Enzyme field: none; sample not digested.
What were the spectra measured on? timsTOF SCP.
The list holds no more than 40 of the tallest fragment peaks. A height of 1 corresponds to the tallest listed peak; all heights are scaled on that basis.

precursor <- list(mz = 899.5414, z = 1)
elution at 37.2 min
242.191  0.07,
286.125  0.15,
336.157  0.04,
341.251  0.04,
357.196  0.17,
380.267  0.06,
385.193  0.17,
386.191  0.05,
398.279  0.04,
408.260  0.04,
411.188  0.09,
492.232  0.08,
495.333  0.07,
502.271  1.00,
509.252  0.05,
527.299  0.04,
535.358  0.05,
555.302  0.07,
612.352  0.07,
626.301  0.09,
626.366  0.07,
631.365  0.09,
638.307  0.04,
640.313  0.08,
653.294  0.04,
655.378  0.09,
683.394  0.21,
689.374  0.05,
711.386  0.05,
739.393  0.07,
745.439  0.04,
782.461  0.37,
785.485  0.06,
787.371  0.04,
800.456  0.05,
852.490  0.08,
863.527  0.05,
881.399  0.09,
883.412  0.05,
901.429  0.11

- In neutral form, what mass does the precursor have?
  898.534 Da. Working: subtract the proton mass 1.00728 from the m/z, then multiply by 1.

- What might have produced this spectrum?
  GVLKPGMVV
Match confidence: 99%

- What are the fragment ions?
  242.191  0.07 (a3+),
286.125  0.15 (internal PGM),
336.157  0.04 (none),
341.251  0.04 (internal VLK),
357.196  0.17 (none),
380.267  0.06 (b4-H2O+),
385.193  0.17 (internal PGMV),
386.191  0.05 (internal PGMV iso1),
398.279  0.04 (b4+),
408.260  0.04 (none),
411.188  0.09 (none),
492.232  0.08 (none),
495.333  0.07 (b5+),
502.271  1.00 (y5+),
509.252  0.05 (none),
527.299  0.04 (none),
535.358  0.05 (none),
555.302  0.07 (none),
612.352  0.07 (none),
626.301  0.09 (none),
626.366  0.07 (none),
631.365  0.09 (none),
638.307  0.04 (none),
640.313  0.08 (none),
653.294  0.04 (none),
655.378  0.09 (none),
683.394  0.21 (b7+),
689.374  0.05 (none),
711.386  0.05 (none),
739.393  0.07 (none),
745.439  0.04 (none),
782.461  0.37 (b8+),
785.485  0.06 (none),
787.371  0.04 (none),
800.456  0.05 (none),
852.490  0.08 (none),
863.527  0.05 (none),
881.399  0.09 (none),
883.412  0.05 (none),
901.429  0.11 (none)

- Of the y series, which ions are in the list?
  y5.

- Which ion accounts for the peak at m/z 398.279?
  Assignment for m/z 398.279: b4+, i.e. the first 4 residues (GVLK), charge 1+.

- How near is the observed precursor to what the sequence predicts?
  Computed m/z 899.5383, giving +3.5 ppm error.